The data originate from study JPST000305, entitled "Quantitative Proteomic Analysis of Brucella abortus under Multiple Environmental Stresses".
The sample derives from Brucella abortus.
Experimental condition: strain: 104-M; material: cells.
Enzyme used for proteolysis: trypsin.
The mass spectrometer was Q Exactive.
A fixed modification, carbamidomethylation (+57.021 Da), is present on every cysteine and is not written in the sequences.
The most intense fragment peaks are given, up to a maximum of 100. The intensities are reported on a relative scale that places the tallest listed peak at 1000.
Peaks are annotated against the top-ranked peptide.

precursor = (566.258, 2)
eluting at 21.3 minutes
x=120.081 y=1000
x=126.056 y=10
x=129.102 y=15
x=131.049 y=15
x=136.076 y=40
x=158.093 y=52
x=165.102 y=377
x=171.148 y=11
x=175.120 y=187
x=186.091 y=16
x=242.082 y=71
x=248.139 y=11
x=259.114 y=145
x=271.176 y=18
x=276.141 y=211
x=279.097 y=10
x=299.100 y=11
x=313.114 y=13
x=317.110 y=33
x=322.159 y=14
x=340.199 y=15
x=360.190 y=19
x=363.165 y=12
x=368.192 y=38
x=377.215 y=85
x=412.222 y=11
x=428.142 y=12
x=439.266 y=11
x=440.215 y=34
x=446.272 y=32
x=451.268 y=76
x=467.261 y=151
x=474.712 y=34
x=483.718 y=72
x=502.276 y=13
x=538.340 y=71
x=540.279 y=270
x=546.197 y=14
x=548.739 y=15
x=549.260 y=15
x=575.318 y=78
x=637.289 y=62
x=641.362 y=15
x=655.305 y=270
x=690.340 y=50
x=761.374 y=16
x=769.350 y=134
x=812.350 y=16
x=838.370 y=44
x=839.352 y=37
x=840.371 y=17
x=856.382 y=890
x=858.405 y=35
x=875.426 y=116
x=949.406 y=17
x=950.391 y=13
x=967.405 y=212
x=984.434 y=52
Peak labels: 175.120 [y1 +R] | 377.215 [y3 +TT] | 540.279 [y4 +Y] | 655.305 [y5 +D] | 769.350 [y6 +N] | 856.382 [y7 +S] | 984.434 [y8 +Q] | 363.165 [b3 +FQS] | 158.093 [y1-NH3] | 360.190 [y3-NH3] | 637.289 [y5-H2O] | 838.370 [y7-H2O] | 839.352 [y7-NH3] | 967.405 [y8-NH3] | 483.718 [y8-H2O++] | 248.139 [a2] | 279.097 [internal-DY] | 299.100 [internal-SND-H2O] | 317.110 [internal-SND] | 120.081 [imm(F)] | 136.076 [imm(Y)]
Best hit: FQSNDYTTR [0.99]
Mods: none
Elemental formula: C48H70N14O18
Monoisotopic mass: 1130.4993 Da
Protein: Pyruvate carboxylase (pyc, Q57BA2)
Location: 452-460
Organism: Brucella abortus
Precursor neutral mass: 1130.501 Da
Order not fixed by the main ion series: none